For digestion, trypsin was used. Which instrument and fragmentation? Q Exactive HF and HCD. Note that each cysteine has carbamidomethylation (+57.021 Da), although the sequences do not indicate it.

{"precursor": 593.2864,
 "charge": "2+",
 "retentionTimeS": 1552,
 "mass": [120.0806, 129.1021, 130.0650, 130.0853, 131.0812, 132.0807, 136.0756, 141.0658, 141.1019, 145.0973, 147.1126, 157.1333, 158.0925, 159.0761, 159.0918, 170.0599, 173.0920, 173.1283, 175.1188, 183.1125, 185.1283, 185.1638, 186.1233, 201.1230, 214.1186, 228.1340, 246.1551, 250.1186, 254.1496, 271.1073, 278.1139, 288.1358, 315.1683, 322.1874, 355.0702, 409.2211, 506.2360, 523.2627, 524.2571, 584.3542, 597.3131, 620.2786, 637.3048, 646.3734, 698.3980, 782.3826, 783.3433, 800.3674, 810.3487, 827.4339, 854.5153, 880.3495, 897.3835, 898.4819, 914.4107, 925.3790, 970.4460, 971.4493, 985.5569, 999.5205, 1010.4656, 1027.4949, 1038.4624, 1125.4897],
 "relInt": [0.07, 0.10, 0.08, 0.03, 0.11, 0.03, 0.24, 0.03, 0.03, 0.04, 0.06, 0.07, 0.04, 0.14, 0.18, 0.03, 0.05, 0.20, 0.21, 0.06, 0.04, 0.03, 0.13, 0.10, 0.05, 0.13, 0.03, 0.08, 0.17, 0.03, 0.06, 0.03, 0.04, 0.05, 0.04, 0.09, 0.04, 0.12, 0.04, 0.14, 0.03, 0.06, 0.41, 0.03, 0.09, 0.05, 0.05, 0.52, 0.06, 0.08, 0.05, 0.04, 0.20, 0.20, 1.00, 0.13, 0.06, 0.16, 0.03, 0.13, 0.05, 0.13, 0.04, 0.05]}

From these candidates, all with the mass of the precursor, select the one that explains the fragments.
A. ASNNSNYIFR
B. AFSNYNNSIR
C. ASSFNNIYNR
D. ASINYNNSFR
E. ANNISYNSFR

D - ASINYNNSFR. How many b and y ions does each candidate match? 4 for A, 1 for B, 3 for C, 9 for D and 4 for E.

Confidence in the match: firm, 99%
Peak annotations:
175.1188	y1
322.1874	y2
409.2211	y3
523.2627	y4
637.3048	y5
800.3674	y6
914.4107	y7
1027.4949	y8
159.0761	b2
158.0925	y1-NH3
506.2360	y4-NH3
620.2786	y5-NH3
783.3433	y6-NH3
897.3835	y7-NH3
1010.4656	y8-NH3
141.0658	b2-H2O
254.1496	b3-H2O
131.0812	a2
173.1283	int. SI-CO
183.1125	int. SI-H2O
201.1230	int. SI
228.1340	int. IN
250.1186	int. NY-CO
278.1139	int. NY
315.1683	int. SIN
120.0806	imm(F)
136.0756	imm(Y)